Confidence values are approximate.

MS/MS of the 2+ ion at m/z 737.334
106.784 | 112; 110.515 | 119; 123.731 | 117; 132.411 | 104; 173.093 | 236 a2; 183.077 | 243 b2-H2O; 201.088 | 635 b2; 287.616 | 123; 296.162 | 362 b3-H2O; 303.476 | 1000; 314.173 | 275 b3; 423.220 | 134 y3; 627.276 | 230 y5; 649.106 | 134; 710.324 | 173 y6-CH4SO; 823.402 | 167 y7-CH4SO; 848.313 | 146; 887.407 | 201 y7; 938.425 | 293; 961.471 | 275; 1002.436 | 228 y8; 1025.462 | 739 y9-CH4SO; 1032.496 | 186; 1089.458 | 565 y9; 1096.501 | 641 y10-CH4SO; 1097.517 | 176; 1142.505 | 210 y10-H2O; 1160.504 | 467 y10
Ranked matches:
#1 EALASDLM[Oxidation]GM[Oxidation]FEK | secure
Mods: oxidation on M8 and oxidation on M10
Chemical formula: C62H100N14O23S2
Calculated monoisotopic mass: 1472.6527 Da
Source protein: Rab GDP dissociation inhibitor (Gdi, Q9VLB7)
Protein's organism: Drosophila melanogaster
Precursor neutral mass: 1472.653 Da
Order not shown by the fragments: E1-A2, L7-M8, G9-M10, F11-K13

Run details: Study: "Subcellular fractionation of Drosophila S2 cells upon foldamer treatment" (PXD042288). The sample was obtained from Drosophila melanogaster. Sample details: material: cultured cells; medium: Schneider's Drosophila medium; time: 48 h. The proteins had been digested by trypsin. Spectra from Q Exactive HF, fragmentation method HCD.